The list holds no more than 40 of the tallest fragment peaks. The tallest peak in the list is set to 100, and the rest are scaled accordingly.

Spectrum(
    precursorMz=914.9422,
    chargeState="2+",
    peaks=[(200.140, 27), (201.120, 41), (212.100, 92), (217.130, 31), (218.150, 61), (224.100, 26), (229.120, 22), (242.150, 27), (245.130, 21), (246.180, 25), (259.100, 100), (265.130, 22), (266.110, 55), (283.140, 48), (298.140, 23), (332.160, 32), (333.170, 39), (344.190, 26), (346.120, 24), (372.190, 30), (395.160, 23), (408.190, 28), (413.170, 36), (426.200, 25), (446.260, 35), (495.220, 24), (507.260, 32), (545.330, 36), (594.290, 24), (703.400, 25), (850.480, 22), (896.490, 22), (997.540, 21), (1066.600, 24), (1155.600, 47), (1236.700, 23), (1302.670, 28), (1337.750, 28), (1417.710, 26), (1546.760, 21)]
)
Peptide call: NPAEDFGTFFSAVIDAK
Match confidence: near certain
Modifications: none; Molecular formula: C84H121N19O27; Precursor mass error: +1.0 ppm; Bonds covered: 11 of 16; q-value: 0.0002; Measured neutral mass: 1827.870 Da; Peptide ends: one end was not made by the enzyme; Order taken from the database: N1-P2, G7-T8, S11-A12, I14-D15, A16-K17
Peak assignments: 200.140 -> y(2)-H2O+, 201.120 -> y(2)-NH3+, 212.100 -> b(2)+, 218.150 -> y(2)+, 229.120 -> internal ID, 265.130 -> b(3)-H2O+, 266.110 -> b(3)-NH3+, 283.140 -> b(3)+, 298.140 -> internal PAE, 395.160 -> b(4)-NH3+, 413.170 -> internal PAED, 446.260 -> y(4)+, 545.330 -> y(5)+, 703.400 -> y(7)+, 850.480 -> y(8)+, 997.540 -> y(9)+, 1155.600 -> y(11)+, 1302.670 -> y(12)+, 1417.710 -> y(13)+, 1546.760 -> y(14)+

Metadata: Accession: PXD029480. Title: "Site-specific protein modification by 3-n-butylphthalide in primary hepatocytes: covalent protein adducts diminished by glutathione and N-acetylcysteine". The sample under study is from Rattus norvegicus. Proteins were subjected to digestion with trypsin. Acquired on Q Exactive HF-X.